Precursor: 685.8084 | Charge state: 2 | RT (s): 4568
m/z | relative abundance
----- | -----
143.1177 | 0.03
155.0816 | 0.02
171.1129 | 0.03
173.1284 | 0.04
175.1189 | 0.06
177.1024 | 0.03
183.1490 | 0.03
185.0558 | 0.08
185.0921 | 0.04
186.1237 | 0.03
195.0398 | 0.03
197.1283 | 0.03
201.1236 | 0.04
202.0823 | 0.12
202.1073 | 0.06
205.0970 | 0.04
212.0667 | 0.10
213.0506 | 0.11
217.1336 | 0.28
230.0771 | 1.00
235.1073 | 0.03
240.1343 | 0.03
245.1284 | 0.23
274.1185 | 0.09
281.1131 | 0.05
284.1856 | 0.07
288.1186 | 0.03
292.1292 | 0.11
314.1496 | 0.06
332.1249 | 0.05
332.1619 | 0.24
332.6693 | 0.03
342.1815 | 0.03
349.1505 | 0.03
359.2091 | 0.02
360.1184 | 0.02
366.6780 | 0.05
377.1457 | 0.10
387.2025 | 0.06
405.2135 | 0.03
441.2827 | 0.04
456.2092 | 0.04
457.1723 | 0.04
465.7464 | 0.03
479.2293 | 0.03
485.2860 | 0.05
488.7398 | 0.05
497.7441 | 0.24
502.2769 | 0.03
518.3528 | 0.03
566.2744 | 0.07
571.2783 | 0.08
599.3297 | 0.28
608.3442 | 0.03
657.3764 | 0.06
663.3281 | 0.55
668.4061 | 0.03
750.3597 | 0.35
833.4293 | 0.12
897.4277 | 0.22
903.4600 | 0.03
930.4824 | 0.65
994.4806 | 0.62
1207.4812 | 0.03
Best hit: DNFPFSPPFM(ox)R - 90%
Modifications: oxidation on M10; Chemical formula: C64H87N15O17S; Calculated mass: 1369.6125 Da; Error: -7.5 ppm; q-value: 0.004
Annotation: y1 = 175.1189, SP internal = 185.0921, a2 = 202.0823, b2-H2O = 212.0667, b2-NH3 = 213.0506, FP-CO internal = 217.1336, b2 = 230.0771, FS internal = 235.1073, FP internal = 245.1284, PFS-H2O internal = 314.1496, PFS internal = 332.1619, PPF internal = 342.1815, a3 = 349.1505, b3-NH3 = 360.1184, y6-H2O 2+ = 366.6780, b3 = 377.1457, b4-NH3 = 457.1723, y8-CH4SO 2+ = 465.7464, FPFS internal = 479.2293, y8-H2O 2+ = 488.7398, y8 2+ = 497.7441, y4-CH4SO = 502.2769, y4 = 566.2744, y9 2+ = 571.2783, y5-CH4SO = 599.3297, y5 = 663.3281, y6 = 750.3597, y7-CH4SO = 833.4293, y7 = 897.4277, y8-CH4SO = 930.4824, y8 = 994.4806

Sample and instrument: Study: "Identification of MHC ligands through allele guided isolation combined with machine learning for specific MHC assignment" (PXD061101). The biological source of the sample is Homo sapiens. Recorded for this sample: strain: LP-1; material: cell line MHC class I immunopeptides; extract: 35% acetonitrile C18 elution. No protease was added before measurement. Acquired on Q Exactive with HCD.